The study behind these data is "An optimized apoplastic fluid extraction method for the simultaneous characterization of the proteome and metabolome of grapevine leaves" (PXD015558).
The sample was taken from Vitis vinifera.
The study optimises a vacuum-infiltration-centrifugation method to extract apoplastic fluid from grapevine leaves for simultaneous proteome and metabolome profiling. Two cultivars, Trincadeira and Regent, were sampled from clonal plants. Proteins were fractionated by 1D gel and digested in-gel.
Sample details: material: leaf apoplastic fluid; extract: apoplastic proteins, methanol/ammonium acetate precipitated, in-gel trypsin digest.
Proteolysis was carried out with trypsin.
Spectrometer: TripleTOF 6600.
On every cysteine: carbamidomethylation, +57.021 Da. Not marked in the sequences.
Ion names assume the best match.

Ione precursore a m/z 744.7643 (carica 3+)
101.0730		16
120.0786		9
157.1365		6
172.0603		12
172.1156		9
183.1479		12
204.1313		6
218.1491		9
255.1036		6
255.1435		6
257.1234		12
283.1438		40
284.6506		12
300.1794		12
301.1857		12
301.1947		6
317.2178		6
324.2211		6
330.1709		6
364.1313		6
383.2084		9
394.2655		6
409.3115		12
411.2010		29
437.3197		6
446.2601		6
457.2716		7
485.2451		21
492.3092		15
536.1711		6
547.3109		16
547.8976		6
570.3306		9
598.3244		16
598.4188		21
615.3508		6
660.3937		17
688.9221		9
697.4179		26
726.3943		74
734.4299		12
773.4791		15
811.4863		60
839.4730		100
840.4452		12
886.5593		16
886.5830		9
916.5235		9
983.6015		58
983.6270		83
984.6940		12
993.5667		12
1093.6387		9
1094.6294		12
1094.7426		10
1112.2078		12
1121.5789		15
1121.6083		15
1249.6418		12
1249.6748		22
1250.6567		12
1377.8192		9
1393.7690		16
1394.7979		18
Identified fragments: y(2) = 218.1491, y(3) = 317.2178, y(4) = 446.2601, y(5) = 547.3109, y(6) = 660.3937, y(7) = 773.4791, y(8) = 886.5593, y(9) = 983.6015, y(9)++ = 492.3092, y(13)++ = 697.4179, b(4) = 485.2451, b(5) = 598.3244, b(6) = 726.3943, b(7) = 839.4730, b(9) = 993.5667, b(10) = 1121.6083, b(11) = 1249.6748, y(10)-H2O = 1093.6387, y(10)-NH3 = 1094.6294, b(2)-NH3 = 255.1036, a(5) = 570.3306, a(7) = 811.4863, int. QQ = 257.1234, int. PGQ = 283.1438, int. TEV = 330.1709, int. PGQQ = 411.2010, int. LITE = 457.2716, imm. Q = 101.0730
Top candidate: DRVNIQLPGQQPLLITEVAK (prob. 0.99)